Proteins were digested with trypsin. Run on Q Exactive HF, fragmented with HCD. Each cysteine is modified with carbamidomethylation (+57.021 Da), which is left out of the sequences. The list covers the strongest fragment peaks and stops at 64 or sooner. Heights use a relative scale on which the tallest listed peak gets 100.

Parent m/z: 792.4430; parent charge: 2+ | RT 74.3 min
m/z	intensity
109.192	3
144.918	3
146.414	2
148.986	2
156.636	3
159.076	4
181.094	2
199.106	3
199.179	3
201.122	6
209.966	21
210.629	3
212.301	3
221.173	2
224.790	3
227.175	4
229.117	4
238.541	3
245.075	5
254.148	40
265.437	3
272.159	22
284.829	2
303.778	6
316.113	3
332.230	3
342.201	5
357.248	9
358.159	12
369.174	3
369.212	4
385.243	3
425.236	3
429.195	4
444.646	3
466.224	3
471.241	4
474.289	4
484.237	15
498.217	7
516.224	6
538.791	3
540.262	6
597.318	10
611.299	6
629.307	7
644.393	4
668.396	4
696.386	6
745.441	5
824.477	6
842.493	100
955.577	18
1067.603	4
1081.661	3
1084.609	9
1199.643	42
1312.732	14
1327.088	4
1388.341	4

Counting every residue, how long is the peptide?
It contains 15 residues.

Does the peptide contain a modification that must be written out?
No.

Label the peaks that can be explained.
842.493 y8 | 1199.643 y11 | 254.148 b3-H2O | 272.159 b3 | 955.577 y9 | 484.237 int PTGLD | 1312.732 y12 | 358.159 int IDE | 597.318 int PTGLDL | 1084.609 y10 | 357.248 a4 | 629.307 b6 | 201.122 int SL | 611.299 b6-H2O | 824.477 y8-H2O | 745.441 y7 | 342.201 int LID | 245.075 int DE | 474.289 y4 | 159.076 b2 | 227.175 int LI | 644.393 y6 | 369.212 int IPTG | 1067.603 y10-NH3 | 229.117 int ID | 471.241 int LIDE | 385.243 b4 | 199.179 int LI-CO | 199.106 int PT | 181.094 int PT-H2O

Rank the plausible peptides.
ASLIDEIPTGLDLVK
Confidence: confident

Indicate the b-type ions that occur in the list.
b2, b3, b4 and b6.

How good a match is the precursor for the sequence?
The calculated m/z equals 792.4482; accordingly, the error equals -6.5 ppm.

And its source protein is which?
Eukaryotic translation initiation factor 3 subunit M (LOC116304035, A0A6P8IRN8, Actinia tenebrosa), residues 135 to 149.

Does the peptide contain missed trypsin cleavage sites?
None were missed.